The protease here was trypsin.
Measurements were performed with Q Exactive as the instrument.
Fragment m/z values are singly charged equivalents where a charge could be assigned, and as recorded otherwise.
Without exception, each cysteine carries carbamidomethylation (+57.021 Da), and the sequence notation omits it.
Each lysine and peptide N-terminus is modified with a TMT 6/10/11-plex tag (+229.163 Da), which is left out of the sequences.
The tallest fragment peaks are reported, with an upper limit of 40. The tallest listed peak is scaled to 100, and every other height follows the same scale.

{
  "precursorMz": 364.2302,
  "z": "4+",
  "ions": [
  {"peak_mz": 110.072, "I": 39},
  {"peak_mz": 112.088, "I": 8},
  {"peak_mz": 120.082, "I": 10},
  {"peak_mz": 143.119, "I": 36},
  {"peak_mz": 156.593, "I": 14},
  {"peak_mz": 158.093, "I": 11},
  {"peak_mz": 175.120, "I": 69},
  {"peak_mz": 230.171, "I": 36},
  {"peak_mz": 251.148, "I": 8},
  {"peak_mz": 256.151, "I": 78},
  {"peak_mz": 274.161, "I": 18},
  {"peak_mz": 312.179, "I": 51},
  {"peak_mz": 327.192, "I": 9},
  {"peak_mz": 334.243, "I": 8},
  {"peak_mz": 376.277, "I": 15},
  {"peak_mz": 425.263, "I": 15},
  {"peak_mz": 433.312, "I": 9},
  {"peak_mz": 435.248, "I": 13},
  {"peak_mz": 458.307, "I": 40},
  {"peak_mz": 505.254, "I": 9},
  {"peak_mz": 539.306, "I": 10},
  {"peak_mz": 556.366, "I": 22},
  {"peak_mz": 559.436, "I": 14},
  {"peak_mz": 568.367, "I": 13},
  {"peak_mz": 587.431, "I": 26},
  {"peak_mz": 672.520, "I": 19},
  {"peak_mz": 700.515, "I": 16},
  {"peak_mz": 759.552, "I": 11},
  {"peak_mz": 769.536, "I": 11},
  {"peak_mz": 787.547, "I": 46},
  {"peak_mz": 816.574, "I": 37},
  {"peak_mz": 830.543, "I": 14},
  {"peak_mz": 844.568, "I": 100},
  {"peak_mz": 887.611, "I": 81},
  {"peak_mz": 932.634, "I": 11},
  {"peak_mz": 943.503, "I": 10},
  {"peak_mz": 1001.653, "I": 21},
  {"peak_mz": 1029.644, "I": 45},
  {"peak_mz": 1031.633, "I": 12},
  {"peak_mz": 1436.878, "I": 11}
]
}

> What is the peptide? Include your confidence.
KISGANLHR 99%

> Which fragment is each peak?
844.568 -> b4 | 175.120 -> y1 | 312.179 -> y2 | 787.547 -> b3 | 1029.644 -> b6 | 458.307 -> b5++ | 110.072 -> imm(H) | 816.574 -> a4 | 230.171 -> tag ion | 587.431 -> b1 | 1001.653 -> a6 | 672.520 -> a2 | 700.515 -> b2 | 425.263 -> y3 | 559.436 -> a1 | 156.593 -> y2++ | 759.552 -> a3 | 769.536 -> b3-H2O | 158.093 -> y1-NH3 | 539.306 -> y4 | 112.088 -> imm(R-NH3)

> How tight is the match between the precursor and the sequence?
Expected m/z 364.2305; deviation -0.9 ppm.